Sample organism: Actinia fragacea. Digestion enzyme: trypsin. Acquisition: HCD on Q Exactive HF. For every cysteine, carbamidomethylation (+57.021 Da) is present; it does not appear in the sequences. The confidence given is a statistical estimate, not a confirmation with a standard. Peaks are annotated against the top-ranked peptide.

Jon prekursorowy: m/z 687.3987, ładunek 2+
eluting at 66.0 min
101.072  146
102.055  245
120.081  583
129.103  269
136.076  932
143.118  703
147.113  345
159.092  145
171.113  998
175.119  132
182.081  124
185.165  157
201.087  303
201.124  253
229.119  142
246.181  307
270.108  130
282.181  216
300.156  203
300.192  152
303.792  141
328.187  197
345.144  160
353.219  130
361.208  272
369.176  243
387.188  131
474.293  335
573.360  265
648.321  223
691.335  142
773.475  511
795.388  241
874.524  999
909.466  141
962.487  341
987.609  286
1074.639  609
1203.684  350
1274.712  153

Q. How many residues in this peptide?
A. Its length is 13 residues.

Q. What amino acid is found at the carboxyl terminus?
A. It is lysine (K).

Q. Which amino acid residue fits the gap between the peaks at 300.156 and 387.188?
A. Delta = 87.032; match: serine (S) (residue mass 87.032).

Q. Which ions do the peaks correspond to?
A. {"147.11": "y1", "246.18": "y2", "361.21": "y3", "474.29": "y4", "573.36": "y5", "773.48": "y7", "874.52": "y8", "987.61": "y9", "1074.64": "y10", "1203.68": "y11", "1274.71": "y12", "171.11": "b2", "300.16": "b3", "387.19": "b4", "129.10": "y1-H2O", "369.18": "b4-H2O", "143.12": "a2", "201.09": "AE internal", "201.12": "SL internal", "229.12": "LD internal", "282.18": "SLV-H2O internal", "300.19": "SLV internal", "328.19": "VLD internal", "102.06": "imm. E"}

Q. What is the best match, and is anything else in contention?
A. VAESLTSLVLDVK (99%)

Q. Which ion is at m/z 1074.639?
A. At m/z 1074.639: y10, corresponding to the last 10 residues (SLTSLVLDVK), charge 1+.

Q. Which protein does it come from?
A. Thymidine phosphorylase (LOC116289907, A0A6P8H8D9, Actinia tenebrosa), residues 256 to 268 (not unique: other genes encoding it, 1).

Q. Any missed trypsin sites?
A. Missed sites: 0.